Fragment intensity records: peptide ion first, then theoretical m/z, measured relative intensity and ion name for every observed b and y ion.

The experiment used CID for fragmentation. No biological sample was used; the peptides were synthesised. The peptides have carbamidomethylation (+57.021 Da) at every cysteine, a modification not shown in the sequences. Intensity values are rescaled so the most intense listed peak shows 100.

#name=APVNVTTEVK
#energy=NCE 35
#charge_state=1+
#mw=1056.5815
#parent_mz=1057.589
m/z, intensità (%), assegnazione
375.2238, 3, y3
382.2085, 12, b4
476.2715, 14, y4
481.2769, 27, b5
577.3192, 54, y5
582.3246, 12, b6
676.3876, 20, y6
683.3723, 8, b7
790.4305, 81, y7
812.4149, 88, b8
889.4989, 27, y8
911.4833, 100, b9
986.5517, 17, y9

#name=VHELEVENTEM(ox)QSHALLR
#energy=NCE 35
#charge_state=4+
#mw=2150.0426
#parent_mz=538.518
m/z, intensità (%), assegnazione
183.5922, 1, b3++
201.1472, 1, y3++
237.1346, 14, b2
288.2030, 1, y2
304.6556, 9, b5++
305.1952, 1, y5++
348.7112, 2, y6++
354.1898, 25, b6++
366.1772, 5, b3
367.5221, 2, y9+++
401.2871, 11, y3
412.7405, 2, y7++
418.7111, 53, b7++
439.2190, 37, y11+++
472.3242, 5, y4
475.7325, 36, b8++
479.2613, 6, b4
482.2332, 27, y12+++
486.2582, 37, y8++
515.2560, 21, y13+++
526.2563, 46, b9++
550.7795, 67, y9++
584.2615, 1, b15+++
590.7776, 14, b10++
601.3033, 46, y10++
608.3038, 58, b5
609.3831, 20, y5
621.9562, 4, b16+++
658.3248, 100, y11++
659.6509, 23, b17+++
664.2953, 1, b11++
696.4152, 4, y6
707.3723, 54, b6
722.8461, 21, y12++
728.3246, 1, b12++
772.3803, 4, y13++
836.4149, 28, b7
950.4578, 6, b8

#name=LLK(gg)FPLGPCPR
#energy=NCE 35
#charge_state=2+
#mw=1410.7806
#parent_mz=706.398
m/z, intensità (%), assegnazione
272.1717, 3, y2
469.3133, 58, b3
472.2446, 1, y8++
529.2551, 12, y4
586.2766, 30, y5
593.3135, 47, y9++
616.3817, 50, b4
649.8555, 18, y10++
699.3607, 3, y6
796.4134, 100, y7
826.5186, 14, b6
883.5400, 6, b7
943.4818, 70, y8
1140.6234, 3, b9
1185.6198, 4, y9

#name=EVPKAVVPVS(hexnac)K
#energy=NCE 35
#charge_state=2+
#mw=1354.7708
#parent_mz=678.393
m/z, intensità (%), assegnazione
229.1183, 2, b2
437.2242, 3, y2
454.2660, 3, b4
525.3031, 4, b5
564.3372, 100, y9++
613.8714, 15, y10++
624.3715, 6, b6
633.3454, 32, y4
723.4399, 13, b7
732.4138, 11, y5
831.4822, 6, y6
902.5193, 10, y7
919.5612, 3, b9
1030.6143, 1, y8
1127.6670, 4, y9

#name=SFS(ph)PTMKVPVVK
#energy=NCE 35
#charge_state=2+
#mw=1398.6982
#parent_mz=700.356
m/z, intensità (%), assegnazione
235.1077, 6, b2
246.1812, 4, y2
345.2496, 3, y3
400.7568, 3, y7++
402.1061, 4, b3
430.1746, 1, b7++
442.3024, 30, y4
451.2806, 3, y8++
479.7088, 2, b8++
499.8070, 100, y9++
528.2352, 4, b9++
541.3708, 14, y5
577.7694, 21, b10++
583.3062, 20, y10++
600.2065, 3, b5
627.3036, 6, b11++
656.8404, 23, y11++
669.4658, 23, y6
731.2470, 2, b6
800.5063, 7, y7
859.3420, 4, b7
901.5540, 3, y8
958.4104, 14, b8
998.6067, 39, y9
1154.5316, 3, b10
1165.6051, 1, y10
1253.6000, 6, b11

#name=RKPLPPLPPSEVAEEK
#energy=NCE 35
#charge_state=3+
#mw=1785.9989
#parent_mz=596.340
m/z, intensità (%), assegnazione
276.1554, 3, y2
296.7001, 4, b5++
345.2265, 2, b6++
401.7685, 39, b7++
450.2949, 8, b8++
493.2455, 100, y9++
495.3402, 5, b4
575.3035, 2, y5
646.8403, 9, y12++
756.4327, 8, b14++
791.3781, 1, y7
802.5298, 44, b7
820.9540, 1, b15++
888.4309, 9, y8
985.4836, 24, y9
1195.6205, 2, y11

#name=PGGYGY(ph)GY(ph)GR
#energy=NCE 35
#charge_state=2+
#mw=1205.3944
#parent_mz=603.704
m/z, intensità (%), assegnazione
175.1190, 4, y1
212.1030, 15, b3
232.1404, 5, y2
375.1663, 21, b4
388.1142, 1, y5++
416.6250, 14, y6++
432.1878, 7, b5
475.1701, 7, y3
498.1566, 19, y7++
526.6674, 14, y8++
532.1915, 50, y4
555.1781, 46, y9++
675.2174, 20, b6
732.2389, 3, b7
775.2212, 26, y5
832.2427, 100, y6
975.2686, 5, b8
995.3060, 22, y7
1032.2900, 4, b9
1052.3275, 21, y8
1109.3489, 26, y9

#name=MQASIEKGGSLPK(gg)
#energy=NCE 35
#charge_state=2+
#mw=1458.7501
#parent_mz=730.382
m/z, intensità (%), assegnazione
260.1064, 4, b2
261.1557, 8, y1
331.1435, 3, b3
358.2085, 100, y2
400.7349, 2, y7++
418.1755, 1, b4
471.2926, 7, y3
531.2595, 2, b5
558.3246, 2, y4
600.8328, 5, y11++
615.3461, 2, y5
660.3021, 5, b6
664.8621, 3, y12++
672.3675, 6, y6
788.3971, 3, b7
800.4625, 6, y7
845.4186, 2, b8
902.4400, 3, b9
929.5051, 11, y8
989.4720, 5, b10
1042.5891, 4, y9
1102.5562, 66, b11
1129.6212, 5, y10
1199.6089, 2, b12
1200.6583, 8, y11

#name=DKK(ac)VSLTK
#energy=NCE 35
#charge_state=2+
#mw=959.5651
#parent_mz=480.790
m/z, intensità (%), assegnazione
147.1128, 10, y1
244.1292, 19, b2
248.1605, 15, y2
257.1552, 2, b4++
274.1761, 1, y5++
357.2133, 4, b6++
359.2289, 4, y6++
361.2445, 9, y3
407.7371, 7, b7++
414.2347, 35, b3
423.2764, 97, y7++
448.2766, 67, y4
513.3031, 16, b4
547.3450, 59, y5
600.3351, 5, b5
713.4192, 11, b6
717.4505, 100, y6
814.4669, 24, b7

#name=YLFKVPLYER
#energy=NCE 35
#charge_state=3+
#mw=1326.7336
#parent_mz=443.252
m/z, intensità (%), assegnazione
276.6627, 3, b4++
277.1547, 13, b2
304.1616, 2, y2
339.1845, 10, y5++
374.7232, 3, b6++
388.7187, 1, y6++
424.2231, 5, b3
431.2653, 5, b7++
452.7662, 3, y7++
467.2249, 11, y3
526.3004, 100, y8++
552.3181, 1, b4
580.3090, 2, y4
582.8424, 9, y9++
651.3865, 3, b5
677.3617, 8, y5
776.4301, 4, y6

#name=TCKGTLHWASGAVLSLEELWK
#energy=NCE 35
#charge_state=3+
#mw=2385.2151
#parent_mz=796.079
m/z, intensità (%), assegnazione
262.0856, 7, b2
274.6285, 2, b5++
331.1705, 2, b6++
333.1921, 9, y2
390.1806, 2, b3
399.7000, 3, b7++
409.2263, 2, y6++
446.2762, 7, y3
447.2020, 2, b4
452.7424, 2, y7++
492.7396, 12, b8++
509.2844, 2, y8++
528.2582, 12, b9++
548.2497, 2, b5
558.8186, 4, y9++
571.7742, 17, b10++
575.3188, 16, y4
594.3372, 3, y10++
600.2849, 14, b11++
622.8479, 7, y11++
635.8035, 40, b12++
661.3338, 10, b6
666.3639, 9, y12++
685.3377, 96, b13++
701.8824, 8, y13++
704.3614, 29, y5
741.8798, 100, b14++
785.3958, 39, b15++
817.4454, 21, y6
841.9378, 17, b16++
863.4516, 14, y15++
904.4775, 59, y7
906.4591, 31, b17++
919.9936, 2, y16++
970.5175, 7, y17++
970.9803, 19, b18++
984.4720, 4, b8
999.0282, 9, y18++
1017.5615, 62, y8
1027.5225, 36, b19++
1055.5092, 10, b9
1063.0757, 18, y19++
1116.6299, 23, y9
1120.5620, 32, b20++
1142.5411, 4, b10
1187.6670, 8, y10
1199.5626, 2, b11
1244.6885, 14, y11
1270.5997, 4, b12
1331.7206, 17, y12
1369.6681, 2, b13
1402.7577, 8, y13

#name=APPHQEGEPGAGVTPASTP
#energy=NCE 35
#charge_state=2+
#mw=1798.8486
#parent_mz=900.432
m/z, intensità (%), assegnazione
472.2402, 12, y5
573.2878, 9, y6
614.2913, 2, b13++
660.3100, 3, b6
664.8151, 1, b14++
672.3563, 4, y7
713.3415, 4, b15++
729.3777, 2, y8
748.8600, 15, b16++
792.3761, 17, b17++
800.4149, 2, y9
816.3867, 4, y17++
842.8999, 100, b18++
846.3741, 36, b8
857.4363, 2, y10
864.9130, 2, y18++
954.4891, 31, y11
1000.4483, 3, b10
1071.4854, 9, b11
1083.5317, 1, y12
1128.5068, 1, b12
1140.5531, 2, y13
1227.5753, 23, b13
1269.5957, 1, y14
1328.6229, 32, b14
1397.6543, 2, y15
1496.7129, 2, b16
1583.7449, 2, b17

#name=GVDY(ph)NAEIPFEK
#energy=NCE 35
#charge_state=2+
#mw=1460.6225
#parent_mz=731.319
m/z, intensità (%), assegnazione
276.1554, 1, y2
423.2238, 1, y3
515.1537, 3, b4
520.2766, 100, y4
595.7601, 2, y9++
629.1967, 3, b5
633.3607, 15, y5
653.2736, 8, y10++
700.2338, 8, b6
702.8078, 6, y11++
762.4033, 9, y6
829.2764, 9, b7
833.4404, 5, y7
942.3605, 56, b8
947.4833, 5, y8
1039.4132, 1, b9
1186.4817, 2, b10
1190.5129, 2, y9
1305.5399, 2, y10
1315.5242, 3, b11

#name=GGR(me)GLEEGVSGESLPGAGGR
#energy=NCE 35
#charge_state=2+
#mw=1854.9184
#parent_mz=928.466
m/z, intensità (%), assegnazione
285.1670, 4, b3
289.1619, 2, y3
342.1884, 1, b4
360.1990, 1, y4
417.2205, 3, y5
455.2725, 5, b5
514.2732, 41, y6
584.3151, 32, b6
627.3573, 14, y7
636.8126, 1, y14++
671.8335, 1, b14++
713.3577, 33, b7
714.3893, 58, y8
720.3599, 1, b15++
757.8759, 1, y16++
770.3792, 4, b8
786.3867, 1, y17++
841.4106, 8, b19++
843.4319, 5, y9
869.4476, 11, b9
871.4450, 10, y18++
900.4534, 28, y10
956.4796, 4, b10
987.4854, 44, y11
1013.5010, 7, b11
1086.5538, 10, y12
1142.5437, 46, b12
1143.5753, 100, y13
1229.5757, 10, b13
1272.6179, 47, y14
1342.6598, 56, b14
1401.6605, 15, y15
1439.7125, 2, b15
1496.7340, 5, b16
1514.7445, 6, y16
1567.7711, 3, b17
1571.7660, 27, y17
1624.7925, 2, b18
1681.8140, 7, b19